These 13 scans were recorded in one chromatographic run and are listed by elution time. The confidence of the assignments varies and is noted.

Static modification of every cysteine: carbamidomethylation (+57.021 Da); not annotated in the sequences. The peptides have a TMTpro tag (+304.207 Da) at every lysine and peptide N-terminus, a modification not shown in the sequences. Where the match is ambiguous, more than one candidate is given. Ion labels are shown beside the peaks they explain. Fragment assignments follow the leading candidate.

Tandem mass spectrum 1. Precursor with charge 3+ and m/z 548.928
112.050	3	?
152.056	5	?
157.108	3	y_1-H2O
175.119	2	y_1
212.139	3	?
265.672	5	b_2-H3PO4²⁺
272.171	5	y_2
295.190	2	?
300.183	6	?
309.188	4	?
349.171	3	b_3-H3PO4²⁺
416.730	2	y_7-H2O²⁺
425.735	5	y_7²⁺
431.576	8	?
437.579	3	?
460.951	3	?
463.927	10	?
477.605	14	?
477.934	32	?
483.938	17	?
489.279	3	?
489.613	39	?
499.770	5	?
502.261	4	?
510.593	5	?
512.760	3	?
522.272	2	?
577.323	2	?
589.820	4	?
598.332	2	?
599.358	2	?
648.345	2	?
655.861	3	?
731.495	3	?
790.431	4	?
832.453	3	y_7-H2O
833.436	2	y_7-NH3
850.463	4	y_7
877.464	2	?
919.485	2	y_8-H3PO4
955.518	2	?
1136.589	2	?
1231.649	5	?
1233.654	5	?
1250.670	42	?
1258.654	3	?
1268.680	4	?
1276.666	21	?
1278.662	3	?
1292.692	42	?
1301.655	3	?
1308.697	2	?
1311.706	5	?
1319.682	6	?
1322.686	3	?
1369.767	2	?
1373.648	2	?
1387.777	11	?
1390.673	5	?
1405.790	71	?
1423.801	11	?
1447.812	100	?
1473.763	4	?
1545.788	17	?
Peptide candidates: {"S(ph)RS(ph)PSHTRPR": "90%"}
Chemical formula: C55[13C]7H108N22[15N]2O24P2
From protein: Serine/arginine repetitive matrix protein 1 (Srrm1, Q52KI8)
Organism: Mus musculus
Observed mass: 1643.762 Da

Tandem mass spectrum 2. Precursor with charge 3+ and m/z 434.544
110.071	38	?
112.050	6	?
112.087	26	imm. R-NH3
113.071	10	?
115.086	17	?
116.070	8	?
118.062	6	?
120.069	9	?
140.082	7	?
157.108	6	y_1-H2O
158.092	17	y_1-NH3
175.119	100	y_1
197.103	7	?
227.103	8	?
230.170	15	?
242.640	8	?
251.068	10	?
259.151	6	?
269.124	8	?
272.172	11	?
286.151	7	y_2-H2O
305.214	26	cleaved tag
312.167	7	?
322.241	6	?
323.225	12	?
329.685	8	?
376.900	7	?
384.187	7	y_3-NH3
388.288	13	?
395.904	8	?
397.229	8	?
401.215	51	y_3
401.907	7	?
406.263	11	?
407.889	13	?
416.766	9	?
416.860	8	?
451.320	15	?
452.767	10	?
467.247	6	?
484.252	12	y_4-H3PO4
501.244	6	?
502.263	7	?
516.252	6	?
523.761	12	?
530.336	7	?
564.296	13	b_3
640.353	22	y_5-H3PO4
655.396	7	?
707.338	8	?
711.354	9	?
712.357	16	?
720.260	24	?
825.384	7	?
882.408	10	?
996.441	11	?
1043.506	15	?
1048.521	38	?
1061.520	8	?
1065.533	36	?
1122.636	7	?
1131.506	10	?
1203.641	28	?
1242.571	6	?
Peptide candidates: {"GSDRT(ph)PER": "85%", "GS(ph)DRTPER": "10%"}
Positional isomers that this scan does not fully resolve.
Chemical formula: C43[13C]7H86N15[15N]2O21P
From protein: Putative RNA-binding protein 15B (Rbm15b, Q6PHZ5)
Organism: Mus musculus
Observed mass: 1300.610 Da

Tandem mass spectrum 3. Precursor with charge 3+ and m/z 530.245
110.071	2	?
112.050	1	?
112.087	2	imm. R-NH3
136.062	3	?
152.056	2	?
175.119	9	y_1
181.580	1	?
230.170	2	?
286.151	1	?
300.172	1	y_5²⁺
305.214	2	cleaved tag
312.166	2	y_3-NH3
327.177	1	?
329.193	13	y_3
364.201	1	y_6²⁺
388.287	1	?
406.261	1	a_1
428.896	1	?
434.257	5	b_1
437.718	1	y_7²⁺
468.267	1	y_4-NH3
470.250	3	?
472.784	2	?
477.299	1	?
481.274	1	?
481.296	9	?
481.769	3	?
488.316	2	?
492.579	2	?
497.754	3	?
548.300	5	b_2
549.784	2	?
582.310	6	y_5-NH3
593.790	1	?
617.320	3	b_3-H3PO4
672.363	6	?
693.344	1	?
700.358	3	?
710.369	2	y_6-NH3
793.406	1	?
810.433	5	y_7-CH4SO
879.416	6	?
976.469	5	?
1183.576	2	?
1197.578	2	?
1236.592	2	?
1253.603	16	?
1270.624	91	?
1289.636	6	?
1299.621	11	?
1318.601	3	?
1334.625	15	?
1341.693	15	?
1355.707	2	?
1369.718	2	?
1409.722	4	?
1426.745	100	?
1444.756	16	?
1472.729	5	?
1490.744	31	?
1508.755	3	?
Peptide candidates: {"ENS(ph)M(ox)QNRPGR": "90%"}
Chemical formula: C53[13C]7H103N20[15N]2O24PS
From protein: Tudor domain-containing protein 3 (Tdrd3, Q91W18)
Organism: Mus musculus
Observed mass: 1587.713 Da

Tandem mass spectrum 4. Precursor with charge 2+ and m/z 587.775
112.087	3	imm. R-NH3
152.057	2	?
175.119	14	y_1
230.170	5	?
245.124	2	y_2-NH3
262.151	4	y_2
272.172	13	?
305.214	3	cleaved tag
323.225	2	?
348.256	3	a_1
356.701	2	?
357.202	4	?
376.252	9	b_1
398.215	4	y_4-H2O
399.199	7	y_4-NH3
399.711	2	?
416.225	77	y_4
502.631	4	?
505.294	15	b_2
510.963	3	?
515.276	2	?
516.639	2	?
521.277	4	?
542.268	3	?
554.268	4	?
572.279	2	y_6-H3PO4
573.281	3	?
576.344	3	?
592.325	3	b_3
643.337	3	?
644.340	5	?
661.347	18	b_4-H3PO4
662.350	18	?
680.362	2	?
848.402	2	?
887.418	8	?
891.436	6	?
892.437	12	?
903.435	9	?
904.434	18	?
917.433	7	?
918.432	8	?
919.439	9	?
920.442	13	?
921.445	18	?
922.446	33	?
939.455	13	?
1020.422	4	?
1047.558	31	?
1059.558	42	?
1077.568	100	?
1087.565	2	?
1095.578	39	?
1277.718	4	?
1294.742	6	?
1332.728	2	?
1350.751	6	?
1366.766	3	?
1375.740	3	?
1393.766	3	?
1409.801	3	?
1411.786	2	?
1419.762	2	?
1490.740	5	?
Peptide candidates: {"AESS(ph)PGSR": "99%"}
Chemical formula: C38[13C]7H77N12[15N]2O20P
Observed mass: 1173.535 Da

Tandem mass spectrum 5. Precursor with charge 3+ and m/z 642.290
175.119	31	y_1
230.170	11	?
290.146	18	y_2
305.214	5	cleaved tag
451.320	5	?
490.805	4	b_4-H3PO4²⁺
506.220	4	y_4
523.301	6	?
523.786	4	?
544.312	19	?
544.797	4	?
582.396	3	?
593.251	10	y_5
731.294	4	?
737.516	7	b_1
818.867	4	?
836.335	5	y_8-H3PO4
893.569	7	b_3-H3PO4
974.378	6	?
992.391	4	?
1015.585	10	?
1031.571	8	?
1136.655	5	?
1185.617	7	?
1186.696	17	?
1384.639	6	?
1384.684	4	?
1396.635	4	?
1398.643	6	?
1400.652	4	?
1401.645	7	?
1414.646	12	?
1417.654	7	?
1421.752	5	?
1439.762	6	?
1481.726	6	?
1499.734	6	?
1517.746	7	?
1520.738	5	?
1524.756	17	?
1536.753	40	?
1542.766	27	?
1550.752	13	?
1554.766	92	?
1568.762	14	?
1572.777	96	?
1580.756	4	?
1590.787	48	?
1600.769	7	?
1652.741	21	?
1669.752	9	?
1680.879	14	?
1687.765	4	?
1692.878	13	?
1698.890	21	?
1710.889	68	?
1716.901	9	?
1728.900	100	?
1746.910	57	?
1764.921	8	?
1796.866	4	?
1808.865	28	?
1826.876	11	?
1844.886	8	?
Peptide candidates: {"KSS(ph)SSS(ph)SSEDR": "35%", "KSS(ph)SS(ph)SSSEDR": "25%", "KS(ph)SSSS(ph)SSEDR": "15%", "KS(ph)SSS(ph)SSSEDR": "10%", "another sequence or form": "15%"}
Positional isomers that this scan does not fully resolve.
From protein: Serine/threonine-protein kinase B-raf (Braf, P28028)
Organism: Mus musculus
Observed mass: 1923.848 Da

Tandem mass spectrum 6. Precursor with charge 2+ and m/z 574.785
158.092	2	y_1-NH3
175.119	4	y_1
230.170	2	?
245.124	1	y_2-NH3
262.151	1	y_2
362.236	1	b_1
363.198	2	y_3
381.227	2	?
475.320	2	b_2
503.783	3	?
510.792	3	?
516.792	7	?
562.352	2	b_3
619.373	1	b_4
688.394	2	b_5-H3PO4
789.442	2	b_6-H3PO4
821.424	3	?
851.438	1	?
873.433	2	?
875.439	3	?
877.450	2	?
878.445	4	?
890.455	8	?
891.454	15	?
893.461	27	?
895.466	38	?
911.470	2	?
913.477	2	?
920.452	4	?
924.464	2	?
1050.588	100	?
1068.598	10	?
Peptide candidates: {"GLSGS(ph)TSR": "85%", "another sequence or form": "15%"}
Chemical formula: C37[13C]7H79N12[15N]2O19P
From protein: Pleckstrin homology domain-containing family A member 7 (Plekha7, Q3UIL6)
Organism: Mus musculus
Observed mass: 1147.555 Da

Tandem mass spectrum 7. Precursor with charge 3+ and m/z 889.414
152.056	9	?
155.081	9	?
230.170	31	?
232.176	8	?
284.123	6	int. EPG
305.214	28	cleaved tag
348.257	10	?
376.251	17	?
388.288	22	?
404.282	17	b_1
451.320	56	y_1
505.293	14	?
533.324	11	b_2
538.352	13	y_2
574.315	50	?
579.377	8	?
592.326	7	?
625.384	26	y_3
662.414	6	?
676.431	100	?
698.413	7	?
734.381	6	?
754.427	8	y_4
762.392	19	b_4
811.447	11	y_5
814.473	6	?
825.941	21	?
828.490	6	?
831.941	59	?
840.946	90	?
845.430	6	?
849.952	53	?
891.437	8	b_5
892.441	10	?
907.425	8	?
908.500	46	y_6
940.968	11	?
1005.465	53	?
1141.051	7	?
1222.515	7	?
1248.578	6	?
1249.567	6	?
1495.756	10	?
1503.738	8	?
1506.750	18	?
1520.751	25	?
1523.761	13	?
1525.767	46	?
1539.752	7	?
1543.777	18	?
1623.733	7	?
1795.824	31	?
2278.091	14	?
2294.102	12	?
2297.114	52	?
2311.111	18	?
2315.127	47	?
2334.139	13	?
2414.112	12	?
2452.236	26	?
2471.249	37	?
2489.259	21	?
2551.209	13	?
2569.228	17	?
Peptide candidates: {"VENDENNETLS(ph)EPGESSK": "60%", "VENDENNET(ph)LSEPGESSK": "35%"}
Positional isomers that this scan does not fully resolve.
From protein: Swi5-dependent recombination DNA repair protein 1 homolog (Sfr1, Q8BP27)
Organism: Mus musculus
Observed mass: 2665.220 Da

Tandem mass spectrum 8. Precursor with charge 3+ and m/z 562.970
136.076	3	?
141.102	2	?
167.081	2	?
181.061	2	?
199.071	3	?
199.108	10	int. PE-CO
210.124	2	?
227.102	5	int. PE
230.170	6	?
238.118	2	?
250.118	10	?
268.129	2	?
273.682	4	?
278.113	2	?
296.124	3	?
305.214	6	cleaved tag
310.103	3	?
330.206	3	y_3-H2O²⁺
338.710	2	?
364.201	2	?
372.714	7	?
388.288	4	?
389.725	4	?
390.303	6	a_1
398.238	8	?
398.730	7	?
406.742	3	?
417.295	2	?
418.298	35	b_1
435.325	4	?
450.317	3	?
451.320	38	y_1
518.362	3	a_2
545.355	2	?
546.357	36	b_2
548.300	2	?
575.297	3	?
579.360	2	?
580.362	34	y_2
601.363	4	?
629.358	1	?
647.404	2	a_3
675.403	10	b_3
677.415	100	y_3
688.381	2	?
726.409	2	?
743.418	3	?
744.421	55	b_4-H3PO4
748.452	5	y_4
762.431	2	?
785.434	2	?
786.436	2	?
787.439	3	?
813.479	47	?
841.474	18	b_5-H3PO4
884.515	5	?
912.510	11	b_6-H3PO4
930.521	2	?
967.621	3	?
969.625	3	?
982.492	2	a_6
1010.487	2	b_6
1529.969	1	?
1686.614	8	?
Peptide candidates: {"LQES(ph)PAPEK": "99%"}
Chemical formula: C59[13C]14H122N13[15N]4O25P
From protein: Nuclear mitotic apparatus protein 1 (Numa1, E9Q7G0)
Organism: Mus musculus
Observed mass: 1685.888 Da

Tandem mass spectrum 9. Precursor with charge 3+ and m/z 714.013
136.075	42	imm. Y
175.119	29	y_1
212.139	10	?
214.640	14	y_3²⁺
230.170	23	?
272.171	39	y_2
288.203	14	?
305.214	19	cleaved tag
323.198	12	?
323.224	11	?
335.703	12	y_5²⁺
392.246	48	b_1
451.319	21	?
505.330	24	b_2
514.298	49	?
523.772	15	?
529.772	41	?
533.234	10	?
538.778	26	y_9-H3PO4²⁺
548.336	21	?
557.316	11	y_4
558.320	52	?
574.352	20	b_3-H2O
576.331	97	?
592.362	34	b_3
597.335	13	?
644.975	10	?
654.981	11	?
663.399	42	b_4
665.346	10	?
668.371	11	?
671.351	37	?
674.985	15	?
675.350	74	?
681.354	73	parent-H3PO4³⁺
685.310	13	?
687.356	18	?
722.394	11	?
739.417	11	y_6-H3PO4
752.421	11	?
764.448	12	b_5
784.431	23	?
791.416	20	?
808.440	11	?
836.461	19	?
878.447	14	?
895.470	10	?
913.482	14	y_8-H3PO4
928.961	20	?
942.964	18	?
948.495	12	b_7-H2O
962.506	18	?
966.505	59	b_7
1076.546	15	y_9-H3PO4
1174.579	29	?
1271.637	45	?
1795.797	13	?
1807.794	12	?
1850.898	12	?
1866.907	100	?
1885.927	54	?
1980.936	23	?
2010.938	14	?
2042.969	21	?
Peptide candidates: {"SLSATSDYSSS(ph)LERPR": "65%", "SLSATSDYSS(ph)SLERPR": "20%", "SLSATSDYS(ph)SSLERPR": "15%"}
Positional isomers that this scan does not fully resolve.
From protein: Myomegalin (Pde4dip, Q80YT7)
Organism: Mus musculus
Observed mass: 2139.017 Da

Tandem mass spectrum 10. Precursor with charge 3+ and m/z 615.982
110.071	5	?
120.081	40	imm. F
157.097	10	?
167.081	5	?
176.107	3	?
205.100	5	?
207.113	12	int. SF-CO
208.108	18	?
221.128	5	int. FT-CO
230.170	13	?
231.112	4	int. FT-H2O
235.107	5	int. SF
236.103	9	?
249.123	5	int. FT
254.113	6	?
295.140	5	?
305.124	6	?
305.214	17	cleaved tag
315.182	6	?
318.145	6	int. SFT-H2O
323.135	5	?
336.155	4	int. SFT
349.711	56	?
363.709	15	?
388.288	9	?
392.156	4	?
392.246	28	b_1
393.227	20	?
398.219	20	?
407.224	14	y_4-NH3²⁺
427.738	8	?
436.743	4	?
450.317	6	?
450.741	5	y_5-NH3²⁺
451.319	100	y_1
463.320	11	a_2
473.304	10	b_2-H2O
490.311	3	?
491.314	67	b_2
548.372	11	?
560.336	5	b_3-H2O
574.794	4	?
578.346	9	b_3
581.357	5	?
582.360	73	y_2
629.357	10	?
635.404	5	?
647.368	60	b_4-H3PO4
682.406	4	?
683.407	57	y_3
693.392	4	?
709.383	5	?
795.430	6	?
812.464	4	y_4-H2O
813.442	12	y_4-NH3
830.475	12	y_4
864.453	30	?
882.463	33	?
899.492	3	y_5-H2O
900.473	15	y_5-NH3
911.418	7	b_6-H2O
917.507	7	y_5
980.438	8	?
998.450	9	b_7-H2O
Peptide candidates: {"SVSS(ph)PSSFTMK": "98%"}
Chemical formula: C65[13C]14H131N14[15N]4O27PS
From protein: Receptor-type tyrosine-protein phosphatase mu (Ptprm, P28828)
Organism: Mus musculus
Observed mass: 1844.924 Da

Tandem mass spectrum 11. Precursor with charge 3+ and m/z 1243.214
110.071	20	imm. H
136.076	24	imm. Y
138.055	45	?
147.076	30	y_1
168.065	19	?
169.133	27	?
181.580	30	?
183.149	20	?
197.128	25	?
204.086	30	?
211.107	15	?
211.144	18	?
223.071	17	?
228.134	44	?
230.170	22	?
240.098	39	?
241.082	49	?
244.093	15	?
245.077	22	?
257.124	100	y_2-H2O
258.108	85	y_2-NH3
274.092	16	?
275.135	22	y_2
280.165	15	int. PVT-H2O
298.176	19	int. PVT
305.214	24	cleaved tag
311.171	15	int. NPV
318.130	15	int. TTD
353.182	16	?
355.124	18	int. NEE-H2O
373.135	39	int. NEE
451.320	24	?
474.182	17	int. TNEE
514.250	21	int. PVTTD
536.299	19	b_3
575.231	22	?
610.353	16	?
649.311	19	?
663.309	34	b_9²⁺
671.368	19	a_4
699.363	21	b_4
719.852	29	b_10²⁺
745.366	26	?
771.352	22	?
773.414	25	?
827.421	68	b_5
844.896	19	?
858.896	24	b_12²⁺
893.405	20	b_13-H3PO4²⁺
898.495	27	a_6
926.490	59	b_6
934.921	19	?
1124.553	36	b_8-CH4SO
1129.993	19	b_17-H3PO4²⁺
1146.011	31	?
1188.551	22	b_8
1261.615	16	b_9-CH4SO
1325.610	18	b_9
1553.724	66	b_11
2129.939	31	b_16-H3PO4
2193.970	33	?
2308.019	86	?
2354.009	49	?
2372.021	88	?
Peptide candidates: {"GSSYQVM(ox)DHLDYS(ph)TNEENPVTTDEQIVQQ": "90%", "GSSYQVM(ox)DHLDYST(ph)NEENPVTTDEQIVQQ": "5%"}
Positional isomers that this scan does not fully resolve.
Chemical formula: C147[13C]7H237N38[15N]2O63PS
From protein: Signal peptide peptidase-like 2A (Sppl2a, Q9JJF9)
Organism: Mus musculus
Observed mass: 3726.620 Da

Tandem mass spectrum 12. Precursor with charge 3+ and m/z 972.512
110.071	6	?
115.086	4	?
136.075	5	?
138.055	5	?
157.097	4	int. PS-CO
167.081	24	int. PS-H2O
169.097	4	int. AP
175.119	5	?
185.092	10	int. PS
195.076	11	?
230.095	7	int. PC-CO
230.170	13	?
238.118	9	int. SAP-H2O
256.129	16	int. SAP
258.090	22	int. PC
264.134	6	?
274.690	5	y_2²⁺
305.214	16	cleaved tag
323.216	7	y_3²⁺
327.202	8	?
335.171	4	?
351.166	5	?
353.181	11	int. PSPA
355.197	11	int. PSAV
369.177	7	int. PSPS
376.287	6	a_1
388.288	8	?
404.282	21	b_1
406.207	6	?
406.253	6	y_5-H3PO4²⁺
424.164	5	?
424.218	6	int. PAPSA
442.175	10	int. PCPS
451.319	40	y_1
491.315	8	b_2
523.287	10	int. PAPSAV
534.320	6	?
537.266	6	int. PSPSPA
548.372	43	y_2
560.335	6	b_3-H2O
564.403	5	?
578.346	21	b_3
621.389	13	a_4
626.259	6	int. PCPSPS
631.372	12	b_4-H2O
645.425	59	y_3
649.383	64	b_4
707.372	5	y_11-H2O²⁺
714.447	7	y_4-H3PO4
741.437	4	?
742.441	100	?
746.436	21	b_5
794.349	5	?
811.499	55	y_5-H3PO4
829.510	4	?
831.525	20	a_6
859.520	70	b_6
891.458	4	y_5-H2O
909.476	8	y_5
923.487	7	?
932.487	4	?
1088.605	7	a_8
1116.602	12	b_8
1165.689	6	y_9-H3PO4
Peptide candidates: {"VSSAPIPCPSPSPAPSAVPS(ph)PPK": "99%"}
Chemical formula: C115[13C]14H210N27[15N]4O40PS
From protein: BAG family molecular chaperone regulator 3 (Bag3, Q9JLV1)
Organism: Mus musculus
Observed mass: 2914.514 Da

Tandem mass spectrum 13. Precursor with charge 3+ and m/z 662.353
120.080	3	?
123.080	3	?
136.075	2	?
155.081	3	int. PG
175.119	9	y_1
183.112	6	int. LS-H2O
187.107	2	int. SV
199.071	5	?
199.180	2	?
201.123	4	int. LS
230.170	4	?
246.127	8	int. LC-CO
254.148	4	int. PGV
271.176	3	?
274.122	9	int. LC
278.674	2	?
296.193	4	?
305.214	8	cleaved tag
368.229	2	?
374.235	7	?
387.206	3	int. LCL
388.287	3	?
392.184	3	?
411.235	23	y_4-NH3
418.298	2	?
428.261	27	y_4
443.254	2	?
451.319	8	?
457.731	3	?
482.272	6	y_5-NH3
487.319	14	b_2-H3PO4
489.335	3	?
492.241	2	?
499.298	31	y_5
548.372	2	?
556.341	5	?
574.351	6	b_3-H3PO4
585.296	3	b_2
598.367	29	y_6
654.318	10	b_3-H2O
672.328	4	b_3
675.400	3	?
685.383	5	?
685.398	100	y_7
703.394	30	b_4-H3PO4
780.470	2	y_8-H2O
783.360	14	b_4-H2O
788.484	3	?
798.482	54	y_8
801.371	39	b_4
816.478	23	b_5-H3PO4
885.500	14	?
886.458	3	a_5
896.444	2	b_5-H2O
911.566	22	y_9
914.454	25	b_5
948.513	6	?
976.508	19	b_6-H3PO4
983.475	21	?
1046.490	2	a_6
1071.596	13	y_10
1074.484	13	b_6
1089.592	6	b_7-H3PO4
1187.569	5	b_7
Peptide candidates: {"S(ph)LSELCLISVAPGVR": "99%"}
Chemical formula: C77[13C]7H147N20[15N]2O28PS
From protein: Pleckstrin homology domain-containing family G member 5 (Plekhg5, Q66T02)
Organism: Mus musculus
Observed mass: 1984.037 Da

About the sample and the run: The sample derives from Mus musculus. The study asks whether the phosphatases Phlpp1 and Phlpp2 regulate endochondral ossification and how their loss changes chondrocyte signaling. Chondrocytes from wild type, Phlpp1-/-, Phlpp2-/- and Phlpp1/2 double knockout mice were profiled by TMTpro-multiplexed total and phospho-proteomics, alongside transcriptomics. The proteins had been digested by trypsin. Data acquired on Orbitrap Fusion Lumos.